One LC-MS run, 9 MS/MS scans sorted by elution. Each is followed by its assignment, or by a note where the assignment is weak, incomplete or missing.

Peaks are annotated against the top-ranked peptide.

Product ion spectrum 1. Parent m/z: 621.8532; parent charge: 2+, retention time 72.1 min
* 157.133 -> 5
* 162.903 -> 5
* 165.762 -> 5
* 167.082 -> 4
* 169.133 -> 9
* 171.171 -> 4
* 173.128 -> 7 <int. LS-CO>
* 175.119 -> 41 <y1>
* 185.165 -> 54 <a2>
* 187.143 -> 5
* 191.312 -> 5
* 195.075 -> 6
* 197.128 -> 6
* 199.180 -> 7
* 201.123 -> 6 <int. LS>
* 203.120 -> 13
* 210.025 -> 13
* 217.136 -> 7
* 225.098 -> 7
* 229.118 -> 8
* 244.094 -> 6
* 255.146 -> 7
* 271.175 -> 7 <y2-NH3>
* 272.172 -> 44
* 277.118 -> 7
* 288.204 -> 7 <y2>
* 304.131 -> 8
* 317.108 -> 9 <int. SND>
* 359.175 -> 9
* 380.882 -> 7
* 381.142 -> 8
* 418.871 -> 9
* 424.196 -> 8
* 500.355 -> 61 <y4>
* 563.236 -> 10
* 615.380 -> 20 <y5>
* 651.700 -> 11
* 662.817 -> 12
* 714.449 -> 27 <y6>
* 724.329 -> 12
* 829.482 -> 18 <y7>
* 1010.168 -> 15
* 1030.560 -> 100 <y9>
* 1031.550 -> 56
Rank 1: VLSNDVDVIIR
Chance of being right: 95%
Lower-ranked matches: none
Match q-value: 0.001
Observed mass: 1241.692 Da
Order not fixed by the main ion series: V1-L2, S3-N4, V8-I9

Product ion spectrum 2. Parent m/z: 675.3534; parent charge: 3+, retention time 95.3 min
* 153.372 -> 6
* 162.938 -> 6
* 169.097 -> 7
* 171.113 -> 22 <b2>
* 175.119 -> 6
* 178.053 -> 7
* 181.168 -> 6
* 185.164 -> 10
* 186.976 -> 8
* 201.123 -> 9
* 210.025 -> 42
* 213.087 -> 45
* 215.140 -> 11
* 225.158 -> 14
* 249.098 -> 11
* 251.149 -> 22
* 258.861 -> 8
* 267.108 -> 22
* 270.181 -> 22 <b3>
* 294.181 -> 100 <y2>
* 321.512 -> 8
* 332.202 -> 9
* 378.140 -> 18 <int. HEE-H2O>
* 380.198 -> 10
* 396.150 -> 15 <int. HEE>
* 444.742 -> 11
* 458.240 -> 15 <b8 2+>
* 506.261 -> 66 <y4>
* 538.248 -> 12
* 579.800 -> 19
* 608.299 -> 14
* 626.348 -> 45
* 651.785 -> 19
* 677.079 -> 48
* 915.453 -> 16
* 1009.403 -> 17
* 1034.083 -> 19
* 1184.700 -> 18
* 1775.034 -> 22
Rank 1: GLVLHEEHIELFTPDFK
Chance of being right: 85%
Lower-ranked matches: none
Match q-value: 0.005
Observed mass: 2023.038 Da
Order not fixed by the main ion series: G1-L2, L4-H8, I9-T13, P14-D15, F16-K17

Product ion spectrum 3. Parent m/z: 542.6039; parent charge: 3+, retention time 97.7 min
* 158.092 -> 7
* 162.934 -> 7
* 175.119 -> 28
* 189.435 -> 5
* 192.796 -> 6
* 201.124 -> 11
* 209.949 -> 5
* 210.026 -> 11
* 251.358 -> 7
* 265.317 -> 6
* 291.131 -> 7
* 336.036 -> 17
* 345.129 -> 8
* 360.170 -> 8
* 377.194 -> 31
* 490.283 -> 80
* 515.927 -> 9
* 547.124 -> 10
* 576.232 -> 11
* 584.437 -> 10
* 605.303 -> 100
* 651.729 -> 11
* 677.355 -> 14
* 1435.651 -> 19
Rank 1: no reliable match
Observed mass: 1624.790 Da

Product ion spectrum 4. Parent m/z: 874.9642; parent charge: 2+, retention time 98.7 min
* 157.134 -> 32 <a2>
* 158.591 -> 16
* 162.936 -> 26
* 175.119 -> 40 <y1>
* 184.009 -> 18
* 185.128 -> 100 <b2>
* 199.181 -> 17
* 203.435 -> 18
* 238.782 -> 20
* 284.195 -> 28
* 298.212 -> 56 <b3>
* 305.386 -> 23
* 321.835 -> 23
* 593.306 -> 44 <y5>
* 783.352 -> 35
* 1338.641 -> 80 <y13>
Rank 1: ALLISTGNTLGDAEFAR
Chance of being right: 80%
Lower-ranked matches: none
Observed mass: 1747.914 Da

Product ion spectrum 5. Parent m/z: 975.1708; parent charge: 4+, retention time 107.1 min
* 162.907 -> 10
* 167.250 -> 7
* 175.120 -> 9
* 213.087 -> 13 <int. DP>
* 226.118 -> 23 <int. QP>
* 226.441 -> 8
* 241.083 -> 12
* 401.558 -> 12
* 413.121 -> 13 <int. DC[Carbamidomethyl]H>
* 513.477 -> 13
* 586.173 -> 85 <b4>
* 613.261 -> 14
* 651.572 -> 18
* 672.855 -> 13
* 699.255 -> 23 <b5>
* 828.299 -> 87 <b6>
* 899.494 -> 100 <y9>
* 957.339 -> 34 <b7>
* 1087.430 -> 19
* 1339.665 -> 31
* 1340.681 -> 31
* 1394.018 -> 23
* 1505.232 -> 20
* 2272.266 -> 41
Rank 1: [Acetyl]-MDC[Carbamidomethyl]HIEEC[Carbamidomethyl]NQPQEEEDIMDIPLDDPEANKAAAK
Chance of being right: 60%
Lower-ranked matches: none
Observed mass: 3896.654 Da

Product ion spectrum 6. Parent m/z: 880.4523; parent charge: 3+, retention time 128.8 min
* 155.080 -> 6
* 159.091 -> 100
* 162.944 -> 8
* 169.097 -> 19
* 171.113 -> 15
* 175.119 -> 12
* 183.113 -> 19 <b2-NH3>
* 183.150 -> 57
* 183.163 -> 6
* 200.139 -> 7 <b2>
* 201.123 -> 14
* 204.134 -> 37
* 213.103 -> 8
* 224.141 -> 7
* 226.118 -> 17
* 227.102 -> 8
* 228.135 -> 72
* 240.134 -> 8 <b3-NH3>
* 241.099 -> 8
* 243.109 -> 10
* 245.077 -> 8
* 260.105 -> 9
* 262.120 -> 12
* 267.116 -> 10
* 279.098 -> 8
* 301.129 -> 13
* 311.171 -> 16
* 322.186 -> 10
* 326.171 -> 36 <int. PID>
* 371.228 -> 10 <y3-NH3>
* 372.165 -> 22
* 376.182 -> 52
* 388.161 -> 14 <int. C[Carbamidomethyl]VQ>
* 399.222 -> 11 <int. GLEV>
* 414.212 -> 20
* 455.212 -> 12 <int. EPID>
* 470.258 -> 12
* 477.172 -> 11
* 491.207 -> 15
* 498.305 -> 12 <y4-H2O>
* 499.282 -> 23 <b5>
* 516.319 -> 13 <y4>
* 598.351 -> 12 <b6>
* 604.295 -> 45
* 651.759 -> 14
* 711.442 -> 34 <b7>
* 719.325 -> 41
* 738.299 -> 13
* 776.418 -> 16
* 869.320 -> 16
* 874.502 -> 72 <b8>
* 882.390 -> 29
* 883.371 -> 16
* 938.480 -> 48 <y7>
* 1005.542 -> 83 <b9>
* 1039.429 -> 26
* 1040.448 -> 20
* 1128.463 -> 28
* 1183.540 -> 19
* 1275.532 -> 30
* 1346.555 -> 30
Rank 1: KAGLEVIYMIEPIDEYC[Carbamidomethyl]VQQLK
Chance of being right: 90%
Lower-ranked matches: none
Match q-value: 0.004
Observed mass: 2638.335 Da
Order not fixed by the main ion series: K1-A2, G3-E5, I10-E15, Y16-V18, Q19-K22

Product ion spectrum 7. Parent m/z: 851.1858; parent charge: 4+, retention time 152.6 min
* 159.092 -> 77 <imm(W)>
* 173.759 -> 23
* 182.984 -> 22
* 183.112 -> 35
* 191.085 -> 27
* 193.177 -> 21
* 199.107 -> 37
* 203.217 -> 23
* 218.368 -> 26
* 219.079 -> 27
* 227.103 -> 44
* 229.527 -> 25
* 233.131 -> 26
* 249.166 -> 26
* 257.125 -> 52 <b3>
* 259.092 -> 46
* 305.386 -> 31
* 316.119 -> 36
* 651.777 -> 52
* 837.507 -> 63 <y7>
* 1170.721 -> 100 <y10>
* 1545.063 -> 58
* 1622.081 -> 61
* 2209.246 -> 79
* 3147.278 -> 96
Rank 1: GAQVEEIWSMEPENFENLKPVHGLIFLFK
Chance of being right: 50%
Lower-ranked matches: none
Observed mass: 3400.714 Da

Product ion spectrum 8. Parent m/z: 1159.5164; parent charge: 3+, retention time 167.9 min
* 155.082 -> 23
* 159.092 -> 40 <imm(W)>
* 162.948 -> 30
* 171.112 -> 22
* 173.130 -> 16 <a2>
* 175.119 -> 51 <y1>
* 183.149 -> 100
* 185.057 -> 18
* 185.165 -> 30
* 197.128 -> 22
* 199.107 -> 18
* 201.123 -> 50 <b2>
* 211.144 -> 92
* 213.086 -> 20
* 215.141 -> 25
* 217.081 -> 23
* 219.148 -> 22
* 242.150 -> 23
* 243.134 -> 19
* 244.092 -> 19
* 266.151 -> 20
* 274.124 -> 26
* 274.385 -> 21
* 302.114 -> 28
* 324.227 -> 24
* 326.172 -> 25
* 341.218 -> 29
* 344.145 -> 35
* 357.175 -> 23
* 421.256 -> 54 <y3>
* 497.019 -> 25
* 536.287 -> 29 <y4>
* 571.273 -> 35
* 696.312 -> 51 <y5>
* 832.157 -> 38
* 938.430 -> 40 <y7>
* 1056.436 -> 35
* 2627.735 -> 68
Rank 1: ISEEDEFVVLAC[Carbamidomethyl]DGIWDVMSNEELC[Carbamidomethyl]DFVR
Chance of being right: 60%
Lower-ranked matches: none
Observed mass: 3475.527 Da

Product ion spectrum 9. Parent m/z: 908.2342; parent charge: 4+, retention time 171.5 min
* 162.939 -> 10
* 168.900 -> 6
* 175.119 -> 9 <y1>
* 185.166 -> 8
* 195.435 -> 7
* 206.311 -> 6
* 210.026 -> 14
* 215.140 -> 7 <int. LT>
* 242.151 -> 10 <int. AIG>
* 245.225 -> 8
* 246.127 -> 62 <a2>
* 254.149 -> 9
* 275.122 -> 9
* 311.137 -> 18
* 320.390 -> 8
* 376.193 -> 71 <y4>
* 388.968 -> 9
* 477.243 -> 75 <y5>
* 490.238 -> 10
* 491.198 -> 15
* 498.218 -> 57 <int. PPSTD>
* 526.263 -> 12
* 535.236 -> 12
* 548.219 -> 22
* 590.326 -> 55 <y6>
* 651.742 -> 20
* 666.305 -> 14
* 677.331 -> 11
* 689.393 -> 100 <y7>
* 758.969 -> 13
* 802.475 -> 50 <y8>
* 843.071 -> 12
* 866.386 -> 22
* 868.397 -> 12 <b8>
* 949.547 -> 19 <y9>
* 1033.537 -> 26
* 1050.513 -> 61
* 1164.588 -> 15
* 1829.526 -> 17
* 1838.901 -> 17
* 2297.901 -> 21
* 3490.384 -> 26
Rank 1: C[Carbamidomethyl]LPPSTDPAEAIAIGAVEASFKILASAFIVLTGSGR
Chance of being right: 60%
Lower-ranked matches: none
Observed mass: 3628.908 Da

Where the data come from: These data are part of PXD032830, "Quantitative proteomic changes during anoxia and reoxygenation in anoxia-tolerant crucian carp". The study asks how the proteome of the anoxia-tolerant crucian carp responds to anoxia and reoxygenation. Brain, heart and liver from fish kept in normoxia, five days of anoxia, or five days of anoxia plus one day of reoxygenation (six fish per group) were analysed by label-free proteomics. The sample: organism: Carassius carassius. Digestion protease: trypsin. Acquisition was done on Q Exactive.